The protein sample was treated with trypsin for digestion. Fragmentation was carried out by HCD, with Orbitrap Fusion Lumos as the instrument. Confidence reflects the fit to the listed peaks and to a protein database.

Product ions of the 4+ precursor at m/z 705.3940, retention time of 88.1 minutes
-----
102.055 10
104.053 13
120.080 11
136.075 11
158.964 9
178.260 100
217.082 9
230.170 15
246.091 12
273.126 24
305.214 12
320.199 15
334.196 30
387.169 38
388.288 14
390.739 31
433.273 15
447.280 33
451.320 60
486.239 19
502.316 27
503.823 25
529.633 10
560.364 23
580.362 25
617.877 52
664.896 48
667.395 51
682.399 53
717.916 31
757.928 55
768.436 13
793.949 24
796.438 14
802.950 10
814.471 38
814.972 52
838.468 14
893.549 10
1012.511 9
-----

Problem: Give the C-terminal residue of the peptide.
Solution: Lysine, K.

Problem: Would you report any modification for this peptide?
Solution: The answer is yes: a TMTpro tag on the N-terminus and a TMTpro tag on K20.

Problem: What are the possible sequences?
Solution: [TMTpro]-QPHILLLDEATSALDTESEK[TMTpro]
Conf.: 90%

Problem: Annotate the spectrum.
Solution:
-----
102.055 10 [imm E]
104.053 13 [?]
120.080 11 [?]
136.075 11 [?]
158.964 9 [?]
178.260 100 [?]
217.082 9 [internal DT]
230.170 15 [?]
246.091 12 [?]
273.126 24 [?]
305.214 12 [tag ion]
320.199 15 [?]
334.196 30 [b3(2+)]
387.169 38 [?]
388.288 14 [?]
390.739 31 [b4(2+)]
433.273 15 [b1]
447.280 33 [b5(2+)]
451.320 60 [y1]
486.239 19 [?]
502.316 27 [?]
503.823 25 [b6(2+)]
529.633 10 [?]
560.364 23 [b7(2+)]
580.362 25 [y2]
617.877 52 [b8(2+)]
664.896 48 [?]
667.395 51 [?]
682.399 53 [b9(2+)]
717.916 31 [b10(2+)]
757.928 55 [?]
768.436 13 [b11(2+)]
793.949 24 [?]
796.438 14 [y4]
802.950 10 [b12-H2O(2+)]
814.471 38 [?]
814.972 52 [?]
838.468 14 [b13-H2O(2+)]
893.549 10 [b5]
1012.511 9 [y6]
-----

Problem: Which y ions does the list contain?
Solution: y1, y2, y4 and y6.

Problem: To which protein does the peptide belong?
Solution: ATP-dependent translocase ABCB1 (Abcb1a, P21447), residues 1189 to 1208; the same sequence is also encoded elsewhere (other genes: 1).

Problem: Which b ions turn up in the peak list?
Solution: b1, b3, b4, b5, b6, b7, b8, b9, b10 and b11.

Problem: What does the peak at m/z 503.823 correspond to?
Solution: At m/z 503.823: b6(2+), corresponding to the first 6 residues (QPHILL), charge 2+.